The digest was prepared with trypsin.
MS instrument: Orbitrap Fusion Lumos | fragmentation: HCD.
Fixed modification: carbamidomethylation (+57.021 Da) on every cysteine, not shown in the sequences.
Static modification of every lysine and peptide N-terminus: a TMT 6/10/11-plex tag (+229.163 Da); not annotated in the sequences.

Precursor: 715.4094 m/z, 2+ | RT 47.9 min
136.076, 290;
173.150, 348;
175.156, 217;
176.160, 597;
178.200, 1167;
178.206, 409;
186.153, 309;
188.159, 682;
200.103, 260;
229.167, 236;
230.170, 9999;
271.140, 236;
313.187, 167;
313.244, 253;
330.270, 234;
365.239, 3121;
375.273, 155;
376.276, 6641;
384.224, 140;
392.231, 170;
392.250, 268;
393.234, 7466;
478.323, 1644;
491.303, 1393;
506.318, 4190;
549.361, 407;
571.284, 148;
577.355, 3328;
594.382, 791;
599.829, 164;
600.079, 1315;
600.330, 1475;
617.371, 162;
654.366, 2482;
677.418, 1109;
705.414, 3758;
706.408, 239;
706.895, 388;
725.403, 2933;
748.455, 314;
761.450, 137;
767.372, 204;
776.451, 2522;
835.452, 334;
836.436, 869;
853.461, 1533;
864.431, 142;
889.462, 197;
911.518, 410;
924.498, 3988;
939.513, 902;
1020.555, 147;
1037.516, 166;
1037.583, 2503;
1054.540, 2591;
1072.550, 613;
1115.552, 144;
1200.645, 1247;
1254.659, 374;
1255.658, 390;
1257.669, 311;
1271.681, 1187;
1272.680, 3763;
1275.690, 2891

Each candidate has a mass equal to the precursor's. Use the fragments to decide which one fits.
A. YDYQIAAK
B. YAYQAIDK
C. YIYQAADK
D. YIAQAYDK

D.

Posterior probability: 99%
Marked peaks:
136.08 → Imm-Y
200.10 → int AQ
230.17 → tag ion
271.14 → int AQA
313.19 → int IAQ
365.24 → a1
376.28 → y1
384.22 → int IAQA
393.23 → b1
478.32 → a2
491.30 → y2
506.32 → b2
549.36 → a3
577.36 → b3
654.37 → y3
677.42 → a4
705.41 → b4
706.41 → p-H2O++
706.90 → p-NH3++
725.40 → y4
748.46 → a5
776.45 → b5
835.45 → y5-H2O
836.44 → y5-NH3
853.46 → y5
911.52 → a6
924.50 → y6
939.51 → b6
1020.56 → y7-NH3
1037.52 → b7-NH3
1037.58 → y7
1054.54 → b7